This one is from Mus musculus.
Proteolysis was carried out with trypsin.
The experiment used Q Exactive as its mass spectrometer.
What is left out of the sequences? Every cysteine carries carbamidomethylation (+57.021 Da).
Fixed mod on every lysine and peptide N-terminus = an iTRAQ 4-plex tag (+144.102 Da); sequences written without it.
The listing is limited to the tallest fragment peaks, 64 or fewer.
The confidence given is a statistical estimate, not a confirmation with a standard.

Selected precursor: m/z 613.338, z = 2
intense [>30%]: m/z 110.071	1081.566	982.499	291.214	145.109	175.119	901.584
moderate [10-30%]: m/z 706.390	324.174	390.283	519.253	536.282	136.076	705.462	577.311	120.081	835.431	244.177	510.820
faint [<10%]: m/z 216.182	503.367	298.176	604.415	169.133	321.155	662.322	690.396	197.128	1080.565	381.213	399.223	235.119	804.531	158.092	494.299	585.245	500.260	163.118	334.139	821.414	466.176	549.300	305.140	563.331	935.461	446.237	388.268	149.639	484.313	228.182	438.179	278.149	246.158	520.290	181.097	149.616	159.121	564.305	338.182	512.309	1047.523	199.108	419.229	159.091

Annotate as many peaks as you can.
| m/z | ion |
|---|---|
| 175.119 | y1 |
| 338.182 | y2 |
| 536.282 | y4 |
| 706.390 | y6 |
| 835.431 | y7 |
| 982.499 | y8 |
| 244.177 | b1 |
| 520.290 | b3 |
| 577.311 | b4 |
| 690.396 | b5 |
| 158.092 | y1-NH3 |
| 321.155 | y2-NH3 |
| 519.253 | y4-NH3 |
| 216.182 | a1 |
| 334.139 | int. FEG |
| 120.081 | Imm-F |
| 136.076 | Imm-Y |
| 145.109 | tag ion |

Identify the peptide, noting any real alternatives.
1. VFEGIPTYR, probability 99%

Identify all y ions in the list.
y1, y2, y4, y6, y7 and y8.

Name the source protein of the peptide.
Scavenger receptor class B member 1 (Scarb1, Q61009), residues 292 to 300.

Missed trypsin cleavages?
Zero.

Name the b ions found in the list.
b1, b3, b4 and b5.